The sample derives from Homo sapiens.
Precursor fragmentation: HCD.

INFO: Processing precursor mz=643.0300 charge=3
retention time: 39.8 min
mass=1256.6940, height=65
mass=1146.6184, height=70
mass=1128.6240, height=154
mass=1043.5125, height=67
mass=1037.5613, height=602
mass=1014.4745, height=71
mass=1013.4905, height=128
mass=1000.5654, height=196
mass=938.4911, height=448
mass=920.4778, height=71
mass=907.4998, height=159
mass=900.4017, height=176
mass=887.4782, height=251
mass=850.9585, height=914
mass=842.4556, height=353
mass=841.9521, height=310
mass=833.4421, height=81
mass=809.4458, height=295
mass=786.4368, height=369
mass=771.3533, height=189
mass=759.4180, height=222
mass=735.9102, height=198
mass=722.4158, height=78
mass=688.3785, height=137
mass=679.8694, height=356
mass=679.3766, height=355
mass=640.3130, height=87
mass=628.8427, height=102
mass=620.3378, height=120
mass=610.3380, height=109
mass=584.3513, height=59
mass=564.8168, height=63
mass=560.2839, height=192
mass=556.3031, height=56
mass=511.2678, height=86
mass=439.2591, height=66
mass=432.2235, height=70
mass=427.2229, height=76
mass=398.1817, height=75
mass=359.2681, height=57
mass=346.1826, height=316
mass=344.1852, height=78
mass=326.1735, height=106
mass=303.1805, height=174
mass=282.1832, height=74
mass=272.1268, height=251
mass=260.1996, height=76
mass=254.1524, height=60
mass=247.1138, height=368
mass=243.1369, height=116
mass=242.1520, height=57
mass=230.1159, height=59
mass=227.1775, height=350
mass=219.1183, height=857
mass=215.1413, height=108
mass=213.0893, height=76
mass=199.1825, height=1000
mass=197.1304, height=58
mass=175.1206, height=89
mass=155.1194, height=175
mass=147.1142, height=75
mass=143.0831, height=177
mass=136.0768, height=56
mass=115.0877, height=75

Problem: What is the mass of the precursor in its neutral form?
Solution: 1926.068 Da, from (m/z − 1.00728) × 3.

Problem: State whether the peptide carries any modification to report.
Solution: None.

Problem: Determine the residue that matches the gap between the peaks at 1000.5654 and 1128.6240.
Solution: The peaks are 128.0586 apart, matching glutamine (Q) with residue mass 128.0586.

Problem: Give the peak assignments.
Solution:
| m/z | ion |
|---|---|
| 759.4180 | y7 |
| 887.4782 | y8 +Q |
| 1000.5654 | y9 +L |
| 1128.6240 | y10 +Q |
| 564.8168 | y10^2+ |
| 1256.6940 | y11 +Q |
| 628.8427 | y11^2+ |
| 679.3766 | y12^2+ +T |
| 735.9102 | y13^2+ +L |
| 786.4368 | y14^2+ +T |
| 850.9585 | y15^2+ +E |
| 907.4998 | y16^2+ +I |
| 227.1775 | b2 +II |
| 243.1369 | y4-H2O^2+ |
| 556.3031 | y10-NH3^2+ |
| 620.3378 | y11-NH3^2+ |
| 841.9521 | y15-H2O^2+ |
| 842.4556 | y15-NH3^2+ |
| 439.2591 | b4-H2O |
| 199.1825 | a2 |

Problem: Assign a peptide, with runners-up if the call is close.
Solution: IIETLTQQLQAKGKELN
Probability correct: 90%

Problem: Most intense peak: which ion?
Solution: The peak at m/z 199.1825 is the ion a2, which here means the first 2 residues (II), charge 1+, minus CO.

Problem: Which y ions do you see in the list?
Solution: y7, y8, y9, y10, y11, y12, y13, y14, y15 and y16.